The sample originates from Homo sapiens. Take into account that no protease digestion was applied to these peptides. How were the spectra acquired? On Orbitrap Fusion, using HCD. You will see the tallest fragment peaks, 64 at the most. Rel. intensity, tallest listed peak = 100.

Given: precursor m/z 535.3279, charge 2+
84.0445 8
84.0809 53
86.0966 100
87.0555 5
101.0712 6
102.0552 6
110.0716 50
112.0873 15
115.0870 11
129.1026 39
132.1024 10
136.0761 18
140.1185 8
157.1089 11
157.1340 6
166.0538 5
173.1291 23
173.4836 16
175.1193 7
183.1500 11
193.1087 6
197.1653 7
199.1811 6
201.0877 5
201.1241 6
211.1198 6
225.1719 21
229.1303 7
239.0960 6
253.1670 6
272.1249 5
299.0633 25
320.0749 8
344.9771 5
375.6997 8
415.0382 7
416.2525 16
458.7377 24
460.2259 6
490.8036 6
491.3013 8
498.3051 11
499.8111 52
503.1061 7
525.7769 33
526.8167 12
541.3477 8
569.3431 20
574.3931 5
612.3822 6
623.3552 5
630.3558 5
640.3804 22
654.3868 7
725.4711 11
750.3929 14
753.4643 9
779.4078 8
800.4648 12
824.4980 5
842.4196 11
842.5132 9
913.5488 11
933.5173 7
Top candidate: RIVAEAIARA
Est. probability: 0.99
Mods: none | Molecular formula: C46H84N16O13 | Theoretical neutral mass: 1068.6404 Da | Intensity explained: 31% | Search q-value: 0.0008 | Organism: Homo sapiens | Residues the ladder does not order: V3-A4
Peak assignments: 630.3558 is y6 | 800.4648 is y8 | 913.5488 is y9 | 569.3431 is b5 | 640.3804 is b6 | 753.4643 is b7 | 824.4980 is b8 | 490.8036 is b9^2 | 229.1303 is y2-NH3 | 253.1670 is b2-NH3 | 623.3552 is b6-NH3 | 541.3477 is a5 | 612.3822 is a6 | 725.4711 is a7 | 526.8167 is precursor-NH3^2 | 272.1249 is int(AEA) | 84.0445 is E-H2O immonium | 86.0966 is L/I immonium | 102.0552 is E immonium | 112.0873 is R-NH3 immonium